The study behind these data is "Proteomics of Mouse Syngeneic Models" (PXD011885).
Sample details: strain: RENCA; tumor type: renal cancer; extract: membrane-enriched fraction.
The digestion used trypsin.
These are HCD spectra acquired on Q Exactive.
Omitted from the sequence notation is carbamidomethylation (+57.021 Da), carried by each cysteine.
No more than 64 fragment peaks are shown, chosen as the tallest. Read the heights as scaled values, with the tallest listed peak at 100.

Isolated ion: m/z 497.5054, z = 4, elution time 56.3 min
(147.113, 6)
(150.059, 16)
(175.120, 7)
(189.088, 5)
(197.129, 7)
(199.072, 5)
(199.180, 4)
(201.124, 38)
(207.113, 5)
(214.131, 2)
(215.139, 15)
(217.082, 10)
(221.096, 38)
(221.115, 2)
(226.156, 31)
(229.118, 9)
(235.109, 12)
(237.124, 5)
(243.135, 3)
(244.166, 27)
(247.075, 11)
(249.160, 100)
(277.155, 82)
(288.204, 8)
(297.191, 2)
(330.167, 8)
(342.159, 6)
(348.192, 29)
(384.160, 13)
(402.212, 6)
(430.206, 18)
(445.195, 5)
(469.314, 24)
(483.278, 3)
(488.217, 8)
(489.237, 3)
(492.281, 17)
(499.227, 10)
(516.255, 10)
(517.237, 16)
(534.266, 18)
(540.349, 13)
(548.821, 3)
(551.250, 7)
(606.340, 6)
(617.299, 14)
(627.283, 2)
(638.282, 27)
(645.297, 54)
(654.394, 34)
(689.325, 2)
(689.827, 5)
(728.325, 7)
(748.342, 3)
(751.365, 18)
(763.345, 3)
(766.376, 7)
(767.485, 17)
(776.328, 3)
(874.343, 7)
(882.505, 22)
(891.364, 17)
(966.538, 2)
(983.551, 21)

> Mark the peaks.
147.113: y1 +K; 244.166: y2 +P; 469.314: y4 +PK; 540.349: y5 +A; 654.394: y6 +N; 767.485: y7 +I; 882.505: y8 +D; 983.551: y9 +T; 492.281: y9(2+); 548.821: y10(2+) +I; 606.340: y11(2+) +D; 214.131: b2 +GR; 430.206: b4 +SE; 517.237: b5 +S; 645.297: b6 +Q; 891.364: b8 +MD; 226.156: y2-18; 966.538: y9-17; 483.278: y9-18(2+); 499.227: b5-18; 627.283: b6-18; 874.343: b8-17; 402.212: a4; 617.299: a6; 297.191: APK internal; 330.167: DIT internal; 445.195: DITD internal; 488.217: QMDI internal

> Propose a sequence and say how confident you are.
GRSESQMDITDINAPKPK
Estimated confidence: 0.99
Not ruled out: none in contention